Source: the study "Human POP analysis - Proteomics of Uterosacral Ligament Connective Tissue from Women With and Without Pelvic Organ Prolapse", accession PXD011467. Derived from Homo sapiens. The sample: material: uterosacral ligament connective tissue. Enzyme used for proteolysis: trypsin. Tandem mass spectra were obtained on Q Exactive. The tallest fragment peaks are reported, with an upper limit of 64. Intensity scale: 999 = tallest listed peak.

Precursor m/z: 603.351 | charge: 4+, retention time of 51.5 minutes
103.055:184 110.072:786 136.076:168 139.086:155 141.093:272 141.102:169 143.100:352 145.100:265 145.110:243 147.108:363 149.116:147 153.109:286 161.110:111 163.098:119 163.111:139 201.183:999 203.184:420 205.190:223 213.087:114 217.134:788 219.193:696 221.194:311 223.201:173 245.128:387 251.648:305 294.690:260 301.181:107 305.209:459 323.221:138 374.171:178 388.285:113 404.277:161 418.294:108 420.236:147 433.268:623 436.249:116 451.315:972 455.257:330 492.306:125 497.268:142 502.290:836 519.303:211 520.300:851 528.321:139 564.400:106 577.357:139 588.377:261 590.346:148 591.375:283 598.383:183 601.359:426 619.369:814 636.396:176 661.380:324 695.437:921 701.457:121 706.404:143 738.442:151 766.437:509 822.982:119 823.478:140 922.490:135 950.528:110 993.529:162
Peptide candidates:
  [iTRAQ8plex]-QSVFPFESGK[iTRAQ8plex]PFK[iTRAQ8plex]	99%
PTMs: an iTRAQ 8-plex tag on the N-terminus, an iTRAQ 8-plex tag on K10 and an iTRAQ 8-plex tag on K13
Chemical formula: C93[13C]21H176N25[15N]3O28
Explained intensity: 42%
Bonds covered: 8 of 12
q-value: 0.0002
Protein: Galectin-3 (LGALS3, P17931)
Measured neutral mass: 2409.375 Da
Order not fixed by the main ion series: P5-E7, S8-K10
Peaks accounted for:
| m/z | ion |
|---|---|
| 305.21 | tag ion |
| 374.17 | internal-PFE |
| 433.27 | b1 |
| 451.32 | y1 |
| 492.31 | a2 |
| 502.29 | b2-H2O |
| 520.30 | b2 |
| 577.36 | internal-SGK[iTRAQ8plex] |
| 591.38 | a3 |
| 598.38 | y2 |
| 601.36 | b3-H2O |
| 619.37 | b3 |
| 636.40 | y6(2+) |
| 695.44 | y3 |
| 706.40 | internal-ESGK[iTRAQ8plex] |
| 738.44 | a4 |
| 766.44 | b4 |
| 822.98 | y9(2+) |
| 823.48 | y9(2+) isotope |
| 993.53 | b6-NH3 |